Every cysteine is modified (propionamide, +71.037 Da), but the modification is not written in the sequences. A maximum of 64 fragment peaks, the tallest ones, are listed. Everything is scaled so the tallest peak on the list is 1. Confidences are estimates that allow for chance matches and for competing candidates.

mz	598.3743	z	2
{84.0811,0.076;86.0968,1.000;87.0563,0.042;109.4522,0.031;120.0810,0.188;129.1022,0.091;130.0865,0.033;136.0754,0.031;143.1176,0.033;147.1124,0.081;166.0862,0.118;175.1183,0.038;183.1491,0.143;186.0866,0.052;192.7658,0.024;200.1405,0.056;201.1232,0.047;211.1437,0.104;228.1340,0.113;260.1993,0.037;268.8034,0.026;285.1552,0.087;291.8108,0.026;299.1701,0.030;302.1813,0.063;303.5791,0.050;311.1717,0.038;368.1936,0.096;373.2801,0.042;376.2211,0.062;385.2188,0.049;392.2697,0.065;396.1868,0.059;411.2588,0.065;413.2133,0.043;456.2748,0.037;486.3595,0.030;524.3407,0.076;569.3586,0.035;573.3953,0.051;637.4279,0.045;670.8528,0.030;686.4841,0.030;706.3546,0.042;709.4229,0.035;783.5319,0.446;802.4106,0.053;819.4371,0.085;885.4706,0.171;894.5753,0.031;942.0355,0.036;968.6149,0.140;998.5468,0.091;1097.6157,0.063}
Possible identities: {"GGIGQPLSLLLK": "99%"}
Chemical formula: C55H98N14O15 | Share of listed intensity explained: 67% | Cleavages seen: 9 of 11 | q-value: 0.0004 | Protein match: Malate dehydrogenase, mitochondrial (MDH2, Q32LG3) | Taxon: Bos taurus | Measured neutral mass: 1194.734 Da
Identified fragments:
y1	147.1124
y2	260.1993
y3	373.2801
y4	486.3595
y5	573.3953
y6	686.4841
y7	783.5319
y7++	392.2697
y9	968.6149
b3	228.1340
b4	285.1552
b5	413.2133
y1-H2O	129.1022
y1-NH3	130.0865
b5-NH3	396.1868
a2	87.0563
a3	200.1405
a5	385.2188
internal PL-CO	183.1491
internal GQ	186.0866
internal LS	201.1232
internal PL	211.1437
internal IGQ	299.1701
internal PLSL	411.2588
internal PLSLL	524.3407
internal PLSLLL	637.4279
immonium K-NH3	84.0811
immonium L/I	86.0968

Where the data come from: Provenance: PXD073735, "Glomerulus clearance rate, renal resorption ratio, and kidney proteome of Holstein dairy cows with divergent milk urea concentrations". Biological source: Bos taurus. Sample details: strain: German Holstein; material: kidney cortex and medulla; medium: total mixed ration, 15% crude protein. The peptides result from digestion with trypsin. Acquisition was done on Q Exactive HF.